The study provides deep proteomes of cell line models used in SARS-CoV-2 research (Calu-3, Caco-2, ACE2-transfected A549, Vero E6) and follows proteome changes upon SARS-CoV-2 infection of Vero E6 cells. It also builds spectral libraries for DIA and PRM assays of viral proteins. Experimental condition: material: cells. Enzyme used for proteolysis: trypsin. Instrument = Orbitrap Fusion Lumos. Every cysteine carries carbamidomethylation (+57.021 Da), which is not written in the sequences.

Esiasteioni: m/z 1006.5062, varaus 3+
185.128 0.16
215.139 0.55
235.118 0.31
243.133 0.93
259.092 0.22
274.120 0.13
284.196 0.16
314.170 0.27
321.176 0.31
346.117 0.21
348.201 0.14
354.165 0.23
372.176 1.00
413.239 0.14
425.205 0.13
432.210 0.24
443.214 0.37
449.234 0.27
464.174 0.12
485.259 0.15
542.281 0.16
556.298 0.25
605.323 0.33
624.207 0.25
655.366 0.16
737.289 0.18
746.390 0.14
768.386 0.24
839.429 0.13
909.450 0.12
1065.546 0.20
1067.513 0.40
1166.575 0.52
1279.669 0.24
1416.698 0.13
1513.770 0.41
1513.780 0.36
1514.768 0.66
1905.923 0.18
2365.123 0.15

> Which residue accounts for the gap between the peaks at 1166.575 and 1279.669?
Subtraction gives 113.094, which matches the residue mass of leucine or isoleucine (L/I) (113.084).

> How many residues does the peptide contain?
27 residues in total.

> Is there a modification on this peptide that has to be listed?
No, nothing to report.

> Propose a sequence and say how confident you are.
LEELAVICANYDIPHIVNNAYGVQSSK
Confidence: confident, 99%

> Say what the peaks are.
185.128 (int. LA); 215.139 (a2); 235.118 (int. PH); 243.133 (b2); 259.092 (int. EE); 274.120 (int. IC); 284.196 (int. LAV); 314.170 (int. ELA); 321.176 (y3); 346.117 (int. CAN); 348.201 (int. IPH); 354.165 (b3-H2O); 372.176 (b3); 413.239 (int. ELAV); 432.210 (y4-NH3); 443.214 (int. EELA); 449.234 (y4); 464.174 (int. ANYD); 485.259 (b4); 556.298 (b5); 605.323 (y6); 655.366 (b6); 768.386 (y7); 839.429 (y8); 1067.513 (y10); 1166.575 (y11); 1279.669 (y12); 1513.780 (y14)